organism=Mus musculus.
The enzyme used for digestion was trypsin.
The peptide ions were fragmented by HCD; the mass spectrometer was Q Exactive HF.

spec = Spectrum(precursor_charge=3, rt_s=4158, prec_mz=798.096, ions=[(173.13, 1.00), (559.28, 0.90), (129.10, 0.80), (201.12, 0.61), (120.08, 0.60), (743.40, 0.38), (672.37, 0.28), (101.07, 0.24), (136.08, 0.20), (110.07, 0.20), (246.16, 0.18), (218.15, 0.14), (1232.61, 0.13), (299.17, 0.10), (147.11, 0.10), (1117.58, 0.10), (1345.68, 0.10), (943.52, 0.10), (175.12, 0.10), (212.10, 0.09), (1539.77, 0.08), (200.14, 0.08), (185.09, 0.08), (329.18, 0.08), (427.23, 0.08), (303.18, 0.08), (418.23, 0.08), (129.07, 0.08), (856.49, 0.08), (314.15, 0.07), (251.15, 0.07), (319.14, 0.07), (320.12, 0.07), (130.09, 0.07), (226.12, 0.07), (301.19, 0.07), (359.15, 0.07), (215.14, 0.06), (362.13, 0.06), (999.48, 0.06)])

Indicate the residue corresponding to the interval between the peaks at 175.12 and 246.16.
It works out to 71.04, which fits alanine (A) (residue mass 71.04).

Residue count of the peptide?
Length: 23 residues.

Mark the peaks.
101.07 (imm Q) | 110.07 (imm H) | 173.13 (a2) | 175.12 (y1) | 185.09 (internal PS) | 201.12 (b2) | 246.16 (y2) | 251.15 (internal HL) | 299.17 (internal LGQ) | 314.15 (internal GQQ) | 427.23 (internal LGQQ) | 559.28 (y5) | 672.37 (y6) | 743.40 (y7) | 856.49 (y8) | 943.52 (y9) | 1117.58 (y11) | 1232.61 (y12) | 1345.68 (y13) | 1539.77 (y15)

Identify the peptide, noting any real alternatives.
TVLGQQILGHLDSSSLALPSEAR, probability 99%

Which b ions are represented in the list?
b2.

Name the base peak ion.
m/z 173.13 is due to a2, that is, the first 2 residues (TV), charge 1+, minus CO.